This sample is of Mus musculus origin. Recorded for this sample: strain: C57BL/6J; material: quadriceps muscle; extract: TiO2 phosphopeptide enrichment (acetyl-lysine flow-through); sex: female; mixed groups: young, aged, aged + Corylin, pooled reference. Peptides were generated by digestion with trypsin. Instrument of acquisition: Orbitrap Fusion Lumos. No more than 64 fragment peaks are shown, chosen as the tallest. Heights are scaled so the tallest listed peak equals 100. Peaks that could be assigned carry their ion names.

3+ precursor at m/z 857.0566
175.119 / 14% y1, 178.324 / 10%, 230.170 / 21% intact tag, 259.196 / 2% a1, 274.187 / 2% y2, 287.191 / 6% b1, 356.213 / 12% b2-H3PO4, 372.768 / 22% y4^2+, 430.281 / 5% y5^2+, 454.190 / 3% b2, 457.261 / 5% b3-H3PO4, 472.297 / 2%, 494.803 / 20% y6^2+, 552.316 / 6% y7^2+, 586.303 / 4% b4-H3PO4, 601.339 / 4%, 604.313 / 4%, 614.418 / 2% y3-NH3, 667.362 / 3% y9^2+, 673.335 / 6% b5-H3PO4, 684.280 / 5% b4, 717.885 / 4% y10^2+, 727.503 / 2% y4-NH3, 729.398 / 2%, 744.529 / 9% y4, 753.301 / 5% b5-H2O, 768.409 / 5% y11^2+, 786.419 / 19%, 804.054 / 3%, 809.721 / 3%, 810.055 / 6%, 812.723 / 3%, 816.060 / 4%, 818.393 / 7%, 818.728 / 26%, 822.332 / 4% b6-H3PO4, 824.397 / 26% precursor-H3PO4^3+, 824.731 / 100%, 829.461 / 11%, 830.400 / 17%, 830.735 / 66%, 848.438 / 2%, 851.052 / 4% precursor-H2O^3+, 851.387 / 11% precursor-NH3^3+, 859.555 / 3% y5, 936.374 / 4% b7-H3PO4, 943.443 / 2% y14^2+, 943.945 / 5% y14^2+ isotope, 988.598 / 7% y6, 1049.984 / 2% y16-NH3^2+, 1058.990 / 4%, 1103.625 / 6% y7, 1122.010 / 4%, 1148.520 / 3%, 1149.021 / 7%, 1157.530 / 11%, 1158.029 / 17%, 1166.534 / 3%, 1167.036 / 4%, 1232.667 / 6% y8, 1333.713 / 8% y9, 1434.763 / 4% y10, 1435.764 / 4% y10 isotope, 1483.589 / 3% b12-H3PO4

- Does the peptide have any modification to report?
  Yes, the peptide bears a TMT 6/10/11-plex tag on the N-terminus, phosphorylation on S2, methylthio (MMTS) blocking on C6 and a TMT 6/10/11-plex tag on K16.

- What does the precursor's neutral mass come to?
  That works out to 2568.148 Da: (m/z − 1.00728) × 3.

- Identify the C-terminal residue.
  Arginine, i.e. R.

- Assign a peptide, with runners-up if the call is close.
  (+229.16)-GS(+79.97)TESC(+45.99)NTTTEDEDLK(+229.16)VR - near certain, 98%

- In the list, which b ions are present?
  b1, b2 and b4.

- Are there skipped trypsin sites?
  Cleavage did not occur after K16; the total is 1.